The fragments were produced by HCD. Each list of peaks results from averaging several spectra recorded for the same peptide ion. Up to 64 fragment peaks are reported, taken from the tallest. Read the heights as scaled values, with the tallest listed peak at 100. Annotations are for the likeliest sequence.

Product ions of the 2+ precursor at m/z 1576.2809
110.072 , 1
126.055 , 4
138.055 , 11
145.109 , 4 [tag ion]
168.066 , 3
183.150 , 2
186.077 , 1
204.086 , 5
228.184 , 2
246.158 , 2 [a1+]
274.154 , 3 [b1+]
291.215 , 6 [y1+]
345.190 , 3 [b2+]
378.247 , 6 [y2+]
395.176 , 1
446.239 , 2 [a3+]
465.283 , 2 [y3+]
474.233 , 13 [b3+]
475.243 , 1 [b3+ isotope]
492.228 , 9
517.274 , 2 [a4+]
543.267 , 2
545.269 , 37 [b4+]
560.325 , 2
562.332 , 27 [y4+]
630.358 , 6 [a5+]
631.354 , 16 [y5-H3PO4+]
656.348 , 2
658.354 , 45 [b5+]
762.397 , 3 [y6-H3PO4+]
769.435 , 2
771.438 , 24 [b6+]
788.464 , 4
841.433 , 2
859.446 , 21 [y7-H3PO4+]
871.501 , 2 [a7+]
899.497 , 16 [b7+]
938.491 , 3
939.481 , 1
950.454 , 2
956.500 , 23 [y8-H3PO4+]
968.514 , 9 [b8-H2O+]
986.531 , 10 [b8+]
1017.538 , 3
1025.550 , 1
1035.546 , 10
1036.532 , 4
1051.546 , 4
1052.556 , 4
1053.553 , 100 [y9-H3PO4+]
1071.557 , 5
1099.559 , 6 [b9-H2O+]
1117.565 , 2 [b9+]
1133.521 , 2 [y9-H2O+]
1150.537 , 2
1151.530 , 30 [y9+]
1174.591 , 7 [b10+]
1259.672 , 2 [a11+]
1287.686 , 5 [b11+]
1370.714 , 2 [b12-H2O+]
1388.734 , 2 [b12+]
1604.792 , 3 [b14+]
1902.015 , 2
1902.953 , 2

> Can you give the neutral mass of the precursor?
3150.547 Da, calculated as (m/z − 1.00728) × 2.

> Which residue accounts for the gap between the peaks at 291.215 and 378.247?
Difference 87.032, in line with serine (S) (residue mass 87.032).

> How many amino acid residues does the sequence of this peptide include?
Its length is 27 residues.

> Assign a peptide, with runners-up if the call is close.
(itraq4)-EAEALLQSMGLTTDSPIVPPPMS(ph)PSSK(itraq4)
Match probability: 0.99